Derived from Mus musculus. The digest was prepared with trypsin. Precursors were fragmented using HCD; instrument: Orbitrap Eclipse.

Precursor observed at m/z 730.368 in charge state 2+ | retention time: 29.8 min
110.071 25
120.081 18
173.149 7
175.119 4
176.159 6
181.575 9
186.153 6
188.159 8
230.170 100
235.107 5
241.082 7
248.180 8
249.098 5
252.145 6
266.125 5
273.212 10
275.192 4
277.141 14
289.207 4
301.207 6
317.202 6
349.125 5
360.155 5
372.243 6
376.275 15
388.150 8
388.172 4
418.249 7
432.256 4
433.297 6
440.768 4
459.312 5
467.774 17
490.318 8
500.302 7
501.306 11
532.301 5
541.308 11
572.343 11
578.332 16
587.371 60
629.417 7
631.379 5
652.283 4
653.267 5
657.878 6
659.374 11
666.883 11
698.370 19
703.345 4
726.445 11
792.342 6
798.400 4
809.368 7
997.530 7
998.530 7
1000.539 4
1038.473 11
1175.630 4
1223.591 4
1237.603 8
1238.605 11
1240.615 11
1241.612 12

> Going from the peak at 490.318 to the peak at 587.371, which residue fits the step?
A difference of 97.053 is observed; it matches proline (P), residue mass 97.053.

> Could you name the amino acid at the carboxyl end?
Lysine [K].

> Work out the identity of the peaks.
376.275  y1
433.297  y2
490.318  y3
587.371  y4
372.243  y5++
440.768  y6++
578.332  y8++
726.445  y5-NH3
432.256  y6-NH3++
241.082  b2-CH4SO
388.150  b3-CH4SO
653.267  b5-CH4SO
809.368  b6-CH4SO
698.370  prec-CH4SO++
110.071  imm. H
120.081  imm. F
230.170  tag ion

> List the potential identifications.
(ac)-M(ox)DFQHRPGGK(tmt)
Match probability: 0.99